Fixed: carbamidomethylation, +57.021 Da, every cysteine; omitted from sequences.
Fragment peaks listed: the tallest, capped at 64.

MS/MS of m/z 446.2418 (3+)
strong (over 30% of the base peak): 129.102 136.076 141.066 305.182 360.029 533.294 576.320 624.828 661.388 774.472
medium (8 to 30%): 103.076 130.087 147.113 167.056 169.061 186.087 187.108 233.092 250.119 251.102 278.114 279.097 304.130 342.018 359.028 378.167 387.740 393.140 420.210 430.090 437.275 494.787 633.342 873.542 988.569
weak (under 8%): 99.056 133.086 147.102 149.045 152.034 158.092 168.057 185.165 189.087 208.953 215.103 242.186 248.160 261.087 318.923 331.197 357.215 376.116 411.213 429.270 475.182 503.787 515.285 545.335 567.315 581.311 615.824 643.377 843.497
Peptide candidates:
#1 ANYDVLKLDGTK [0.99]
Chemical formula: C59H97N15O20
Intensity explained: 67%
Cleavages seen: 11 of 11
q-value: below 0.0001
Species: Staphylococcus aureus
Measured neutral mass: 1335.704 Da
Residues the ladder does not order: none
Peaks accounted for:
- y1-H2O, 129.10
- y1-NH3, 130.09
- imm(Y), 136.08
- y1, 147.11
- a2, 158.09
- b2-NH3, 169.06
- b2, 186.09
- internal-DV-CO, 187.11
- internal-DV, 215.10
- internal-LK, 242.19
- y2, 248.16
- internal-NY-CO, 250.12
- internal-YD-CO, 251.10
- internal-NY, 278.11
- internal-YD, 279.10
- y3, 305.18
- y6^2+, 331.20
- internal-KLD, 357.22
- internal-YDV, 378.17
- y7^2+, 387.74
- internal-NYD, 393.14
- y4, 420.21
- y8^2+, 437.28
- y9^2+, 494.79
- y5-H2O, 515.29
- y5, 533.29
- y10-H2O^2+, 567.32
- y10^2+, 576.32
- y11-NH3^2+, 624.83
- y11^2+, 633.34
- y6-H2O, 643.38
- y6, 661.39
- y7, 774.47
- y8, 873.54
- y9, 988.57

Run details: Sample organism: Staphylococcus aureus. Sample details: material: cytoplasmic proteins; method: label-free nanoLC-MS/MS. The peptides result from digestion with trypsin.